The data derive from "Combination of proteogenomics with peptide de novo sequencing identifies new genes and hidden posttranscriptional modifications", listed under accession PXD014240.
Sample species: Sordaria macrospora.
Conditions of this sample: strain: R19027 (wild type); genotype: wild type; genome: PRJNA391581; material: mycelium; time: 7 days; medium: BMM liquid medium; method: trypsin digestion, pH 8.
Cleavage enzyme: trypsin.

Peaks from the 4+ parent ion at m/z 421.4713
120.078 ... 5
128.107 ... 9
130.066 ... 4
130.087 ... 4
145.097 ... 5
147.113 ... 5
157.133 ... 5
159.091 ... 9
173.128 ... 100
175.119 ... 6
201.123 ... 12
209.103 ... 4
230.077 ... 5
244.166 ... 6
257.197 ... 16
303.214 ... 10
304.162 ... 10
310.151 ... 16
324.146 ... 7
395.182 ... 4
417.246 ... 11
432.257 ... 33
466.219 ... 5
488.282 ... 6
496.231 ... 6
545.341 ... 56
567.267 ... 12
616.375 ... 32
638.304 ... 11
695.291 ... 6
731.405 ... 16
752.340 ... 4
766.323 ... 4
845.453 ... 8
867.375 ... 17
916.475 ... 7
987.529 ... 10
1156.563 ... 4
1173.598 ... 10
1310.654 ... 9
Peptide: TVTAHWAANDAIERK
Estimated confidence: firm, 99%
Mods: none
Chemical formula: C73H115N23O23
Calculated monoisotopic mass: 1681.8536 Da
Precursor error: +1.5 ppm
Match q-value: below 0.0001
Protein: methylmalonate-semialdehyde dehydrogenase (CoA acylating) (SMACR_04851, A0A8S8ZY10)
Protein positions: 563-577
Precursor neutral mass: 1681.856 Da
Order not shown by the fragments: T1-V2, T3-A4
Interpreted peaks: [(147.11, "y1"), (303.21, "y2"), (432.26, "y3"), (545.34, "y4"), (616.38, "y5"), (731.41, "y6"), (845.45, "y7"), (916.48, "y8"), (987.53, "y9"), (1173.60, "y10"), (1310.65, "y11"), (201.12, "b2"), (130.09, "y1-NH3"), (1156.56, "y10-NH3"), (173.13, "a2"), (209.10, "internal-AH"), (230.08, "internal-ND"), (310.15, "internal-TAH"), (324.15, "internal-HW"), (395.18, "internal-AHW"), (466.22, "internal-AHWA"), (496.23, "internal-TAHW"), (159.09, "immonium W")]